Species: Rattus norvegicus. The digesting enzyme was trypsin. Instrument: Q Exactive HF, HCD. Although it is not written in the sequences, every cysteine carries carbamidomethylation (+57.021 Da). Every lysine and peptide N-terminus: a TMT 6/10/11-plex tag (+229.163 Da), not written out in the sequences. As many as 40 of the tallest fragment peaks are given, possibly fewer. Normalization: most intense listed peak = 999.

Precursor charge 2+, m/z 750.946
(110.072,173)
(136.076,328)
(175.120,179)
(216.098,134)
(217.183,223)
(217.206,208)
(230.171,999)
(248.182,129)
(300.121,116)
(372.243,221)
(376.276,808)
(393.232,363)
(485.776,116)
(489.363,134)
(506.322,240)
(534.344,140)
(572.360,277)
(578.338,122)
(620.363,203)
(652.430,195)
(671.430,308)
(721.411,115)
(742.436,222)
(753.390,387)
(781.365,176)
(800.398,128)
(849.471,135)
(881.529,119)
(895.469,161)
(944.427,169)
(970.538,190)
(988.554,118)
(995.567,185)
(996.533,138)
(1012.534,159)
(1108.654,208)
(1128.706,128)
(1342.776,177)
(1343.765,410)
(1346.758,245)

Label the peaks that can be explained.
376.276 -> y1 +K | 489.363 -> y2 +I | 652.430 -> y3 +Y | 881.529 -> y5 +TQ | 995.567 -> y6 +N | 1108.654 -> y7 +L | 393.232 -> b1 +Y | 506.322 -> b2 +L | 620.363 -> b3 +N | 721.411 -> b4 +T | 849.471 -> b5 +Q | 1012.534 -> b6 +Y | 742.436 -> precursor-NH3^2 | 136.076 -> imm Y | 230.171 -> intact tag

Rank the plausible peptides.
YLNTQYIK
Posterior probability: 0.99
Close rivals: none close

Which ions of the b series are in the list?
b1, b2, b3, b4, b5 and b6.

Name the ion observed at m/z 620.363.
m/z 620.363 corresponds to b3, i.e. the first 3 residues (YLN), charge 1+.

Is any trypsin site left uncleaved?
None present.

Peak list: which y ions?
y1, y2, y3, y5, y6 and y7.